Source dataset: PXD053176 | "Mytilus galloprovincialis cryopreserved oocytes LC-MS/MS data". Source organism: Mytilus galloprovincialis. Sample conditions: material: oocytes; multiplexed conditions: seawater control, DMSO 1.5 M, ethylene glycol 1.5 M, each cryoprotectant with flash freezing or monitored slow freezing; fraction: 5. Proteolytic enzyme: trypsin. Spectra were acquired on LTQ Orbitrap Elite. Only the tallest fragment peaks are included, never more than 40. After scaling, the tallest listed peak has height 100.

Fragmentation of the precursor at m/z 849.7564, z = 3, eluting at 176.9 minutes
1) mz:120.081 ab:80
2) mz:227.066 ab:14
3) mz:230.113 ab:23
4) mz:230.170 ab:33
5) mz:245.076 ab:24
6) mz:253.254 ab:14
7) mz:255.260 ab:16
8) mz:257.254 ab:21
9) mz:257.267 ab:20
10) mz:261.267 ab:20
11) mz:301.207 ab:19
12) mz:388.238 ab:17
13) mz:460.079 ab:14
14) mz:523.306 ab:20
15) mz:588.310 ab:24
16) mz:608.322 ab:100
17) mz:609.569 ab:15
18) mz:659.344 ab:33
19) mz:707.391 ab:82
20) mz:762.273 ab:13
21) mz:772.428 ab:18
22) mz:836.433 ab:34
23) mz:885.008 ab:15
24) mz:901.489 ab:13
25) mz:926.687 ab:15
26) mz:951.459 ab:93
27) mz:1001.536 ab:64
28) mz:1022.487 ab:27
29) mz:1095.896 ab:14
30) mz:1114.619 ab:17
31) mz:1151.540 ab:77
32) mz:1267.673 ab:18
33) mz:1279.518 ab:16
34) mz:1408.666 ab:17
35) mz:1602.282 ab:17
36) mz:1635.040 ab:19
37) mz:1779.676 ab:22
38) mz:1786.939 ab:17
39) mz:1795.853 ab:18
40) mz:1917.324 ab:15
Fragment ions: 301.207 b1 +[TMT6plex]-A, 388.238 b2 +S, 608.322 b4 +YG, 707.391 b5 +V, 836.433 b6 +E, 951.459 b7 +D, 1151.540 b9 +AE, 588.310 y5-64, 659.344 y6-64, 772.428 y7-64, 1001.536 y9-64, 1114.619 y10-64, 523.306 a3, 227.066 ED-18 internal, 230.113 TQ internal, 245.076 ED internal, 120.081 F immonium, 230.170 intact tag
Peptide candidates:
1. [TMT6plex]-ASYGVEDAEFAITQLAQTTM[Oxidation]R | good
Modified residues: a TMT 6/10/11-plex tag on the N-terminus and oxidation on M20
Mass error: -2.0 ppm
Bond coverage: 7 of 20
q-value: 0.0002
Neutral mass: 2546.247 Da
Order not shown by the fragments: Y3-G4, A8-E9, F10-R21